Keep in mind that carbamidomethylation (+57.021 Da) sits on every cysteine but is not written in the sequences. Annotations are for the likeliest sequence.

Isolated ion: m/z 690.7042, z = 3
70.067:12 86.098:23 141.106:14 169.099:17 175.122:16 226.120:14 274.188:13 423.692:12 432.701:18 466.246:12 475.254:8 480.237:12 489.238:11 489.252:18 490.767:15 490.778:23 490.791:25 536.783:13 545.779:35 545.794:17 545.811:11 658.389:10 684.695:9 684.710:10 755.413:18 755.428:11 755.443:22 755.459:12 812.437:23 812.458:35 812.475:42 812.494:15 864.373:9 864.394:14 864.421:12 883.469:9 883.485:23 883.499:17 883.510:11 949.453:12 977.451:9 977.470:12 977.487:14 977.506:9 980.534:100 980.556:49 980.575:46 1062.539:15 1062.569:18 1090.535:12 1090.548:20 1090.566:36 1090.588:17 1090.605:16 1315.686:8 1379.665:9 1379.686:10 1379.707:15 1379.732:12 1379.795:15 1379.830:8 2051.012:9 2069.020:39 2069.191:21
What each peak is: y1 +R 175.12, y2 +V 274.19, y6 658.39, y7 +P 755.44, y8 +G 812.46, y9 +A 883.50, y10 +P 980.56, y10^2+ 490.78, b8 864.39, b8^2+ 432.70, b9 +I 977.49, b9^2+ 489.24, b10 +L 1090.57, b10^2+ 545.78, b13 +PAG 1315.69, b8-H2O^2+ 423.69, b9-H2O^2+ 480.24, b10-H2O^2+ 536.78, a10 1062.57, precursor-H2O^3+ 684.71, internal-PAG 226.12, imm. P 70.07, imm. L/I 86.10
Rank 1: EGGTHRPEILPAGPAALEVR (prob. 0.90)
Mods: none | Chemical formula: C90H148N28O28 | Calculated mass: 2069.1018 Da | Mass error: -5.3 ppm | Intensity explained: 37% | Cleavages seen: 9 of 19 | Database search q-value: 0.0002 | Order not shown by the fragments: E1-E8, A15-E18

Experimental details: Taxon: Streptomyces globisporus. Protease: trypsin. Instrument used: TripleTOF 5600.